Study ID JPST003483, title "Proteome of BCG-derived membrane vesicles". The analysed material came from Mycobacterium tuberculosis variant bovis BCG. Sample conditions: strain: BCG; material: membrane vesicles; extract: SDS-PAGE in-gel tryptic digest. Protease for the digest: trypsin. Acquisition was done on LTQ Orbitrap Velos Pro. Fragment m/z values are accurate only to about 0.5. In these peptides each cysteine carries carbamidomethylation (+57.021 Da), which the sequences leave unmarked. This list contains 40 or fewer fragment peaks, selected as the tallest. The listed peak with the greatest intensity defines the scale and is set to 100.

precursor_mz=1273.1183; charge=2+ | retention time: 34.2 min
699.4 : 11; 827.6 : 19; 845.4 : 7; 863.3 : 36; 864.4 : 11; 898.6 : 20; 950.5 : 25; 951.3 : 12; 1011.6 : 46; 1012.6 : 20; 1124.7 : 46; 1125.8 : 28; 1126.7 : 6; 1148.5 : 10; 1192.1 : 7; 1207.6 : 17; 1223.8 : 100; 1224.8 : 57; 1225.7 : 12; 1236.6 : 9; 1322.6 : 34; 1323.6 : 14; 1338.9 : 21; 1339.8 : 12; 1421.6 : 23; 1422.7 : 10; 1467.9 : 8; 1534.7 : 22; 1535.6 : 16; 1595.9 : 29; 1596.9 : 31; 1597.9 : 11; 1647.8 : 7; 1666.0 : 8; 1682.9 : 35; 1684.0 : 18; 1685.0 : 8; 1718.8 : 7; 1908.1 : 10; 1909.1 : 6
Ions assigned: 699.4 is b7, 827.6 is b8, 845.4 is y9-H2O, 863.3 is y9, 864.4 is y9 iso1, 898.6 is b9, 950.5 is y10, 951.3 is y10 iso1, 1011.6 is b10, 1012.6 is b10 iso1, 1124.7 is b11, 1125.8 is b11 iso1, 1148.5 is b22^2, 1192.1 is b23^2, 1207.6 is y12, 1223.8 is b12, 1224.8 is b12 iso1, 1322.6 is y13, 1323.6 is y13 iso1, 1338.9 is b13, 1339.8 is b13 iso1, 1421.6 is y14, 1422.7 is y14 iso1, 1534.7 is y15, 1535.6 is y15 iso1, 1595.9 is b15, 1596.9 is b15 iso1, 1647.8 is y16, 1666.0 is b16-NH3, 1682.9 is b16, 1684.0 is b16 iso1, 1718.8 is y17, 1908.1 is b18, 1909.1 is b18 iso1
Sequence: RITGSALQALLVDQESPQSDGESSG (almost certain)
Mods: none
Chemical formula: C104H173N31O43
Theoretical neutral mass: 2544.2304 Da
Explained intensity: 93%
Backbone bonds with an ion: 12 of 24
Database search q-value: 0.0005
Protein's organism: Mycobacterium tuberculosis
Neutral mass: 2544.222 Da